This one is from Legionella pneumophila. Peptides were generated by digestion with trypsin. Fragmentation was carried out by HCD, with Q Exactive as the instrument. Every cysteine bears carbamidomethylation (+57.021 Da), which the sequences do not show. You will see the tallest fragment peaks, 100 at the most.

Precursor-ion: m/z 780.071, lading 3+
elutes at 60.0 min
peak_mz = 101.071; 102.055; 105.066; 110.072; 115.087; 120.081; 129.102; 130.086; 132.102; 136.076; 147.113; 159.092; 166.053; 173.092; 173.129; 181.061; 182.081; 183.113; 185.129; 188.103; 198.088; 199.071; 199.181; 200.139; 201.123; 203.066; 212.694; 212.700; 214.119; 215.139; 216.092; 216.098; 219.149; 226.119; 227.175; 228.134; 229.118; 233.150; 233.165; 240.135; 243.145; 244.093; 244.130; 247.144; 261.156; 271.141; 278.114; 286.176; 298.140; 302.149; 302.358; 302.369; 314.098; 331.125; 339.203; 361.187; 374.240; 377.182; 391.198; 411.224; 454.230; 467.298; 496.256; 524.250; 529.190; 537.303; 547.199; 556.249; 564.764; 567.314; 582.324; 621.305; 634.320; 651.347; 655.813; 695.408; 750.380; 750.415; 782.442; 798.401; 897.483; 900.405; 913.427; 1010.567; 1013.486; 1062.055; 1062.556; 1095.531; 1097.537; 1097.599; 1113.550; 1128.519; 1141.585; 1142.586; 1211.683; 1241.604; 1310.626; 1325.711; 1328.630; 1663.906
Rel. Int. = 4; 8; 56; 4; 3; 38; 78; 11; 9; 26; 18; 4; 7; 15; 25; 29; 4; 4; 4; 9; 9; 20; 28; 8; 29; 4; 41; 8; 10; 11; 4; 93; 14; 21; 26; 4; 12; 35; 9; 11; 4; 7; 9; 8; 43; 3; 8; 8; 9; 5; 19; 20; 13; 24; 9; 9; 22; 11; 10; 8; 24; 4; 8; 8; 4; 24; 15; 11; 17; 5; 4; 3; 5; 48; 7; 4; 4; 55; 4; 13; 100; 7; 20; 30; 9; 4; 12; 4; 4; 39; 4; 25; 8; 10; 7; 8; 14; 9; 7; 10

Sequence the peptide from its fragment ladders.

The precursor at m/z 780.071 with charge 3+ has a neutral mass of 2337.191 Da.

From a start of water plus a proton (19.018), the y ions read from the C-terminal end:
y1 147.113: +128.095 = K
y2 261.156: +114.043 = N
y3 374.240: +113.084 = L/I
y4 537.303: +163.063 = Y
y5 651.347: +114.044 = N
y6 750.415: +99.068 = V
y7 897.483: +147.068 = F
y8 1010.567: +113.084 = L/I
y9 1097.599: +87.032 = S
y11 1325.711: +228.112 = a gap, perhaps D + L/I, or E + V, or M + P
y? 1663.906: +338.195 = residues not identified by this step
Subtract the last y ion from the whole peptide (MH+): 674.29 = residues not identified by this step

The b ladder begins at 1.007 (a proton) and is read from the N-terminus:
b2 216.098: +215.091 = a gap, perhaps N + T, or Q + S
b3 331.125: +115.027 = D
b5 547.199: +216.074 = a gap, perhaps D + T, or E + S
b? 900.405: +353.206 = residues not identified by this step
b? 1013.486: +113.081 = L/I
b? 1128.519: +115.033 = D
b? 1241.604: +113.085 = L/I
b? 1328.630: +87.026 = S

Across the two ladders, b 547.199 to the complement of y 1663.906: 128.10 = K
Across the two ladders, b 900.405 to the complement of y 1663.906: 225.11 = a gap, perhaps P + Q

Reading, N- to C-terminus: [215.091]D[216.074]K[225.11]LDLSLFVNYLNK (unresolved stretches are given as masses). I and L are not distinguished.

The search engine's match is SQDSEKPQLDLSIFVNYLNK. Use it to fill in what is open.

215.091: SQ, 215.091 by calculation
216.074: SE, 216.075 by calculation
225.11: PQ, 225.111 by calculation
Peptide mass: 2337.185 Da (calculated).

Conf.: 99%
Fragment ions:
897.48: y7+
216.10: b2+
129.10: y1-H2O+
750.42: y6+
651.35: y5+
261.16: y2+
1097.60: y9+
120.08: imm. F
1010.57: y8+
201.12: internal LS
136.08: imm. Y
173.13: internal LS-CO
1128.52: b10+
454.23: internal PQLD
537.30: y4+
331.13: b3+
374.24: y3+
226.12: internal PQ
199.07: b2-NH3+
147.11: y1+
564.76: b10++
547.20: b5+
219.15: internal FV-CO
1310.63: b12-H2O+
314.10: b3-NH3+
229.12: internal LD
130.09: y1-NH3+
556.25: b10-NH3++
377.18: internal VNY
1663.91: y14+
391.20: internal NYL
214.12: internal VN
361.19: internal FVN
198.09: b2-H2O+
188.10: a2+
1325.71: y11+
339.20: internal PQL
1013.49: b9+
244.13: y2-NH3+
102.06: imm. E
1241.60: b11+
247.14: internal FV
524.25: internal FVNY
200.14: internal LN-CO
278.11: internal NY
900.41: b8+
244.09: internal QD
1328.63: b12+
655.81: b12-H2O++
634.32: y5-NH3+
567.31: internal PQLDL
529.19: b5-H2O+
101.07: imm. Q
203.07: internal DS
243.15: y2-H2O+
228.13: internal LN
467.30: internal KPQL
183.11: internal LS-H2O
1062.06: y18++
621.31: b11++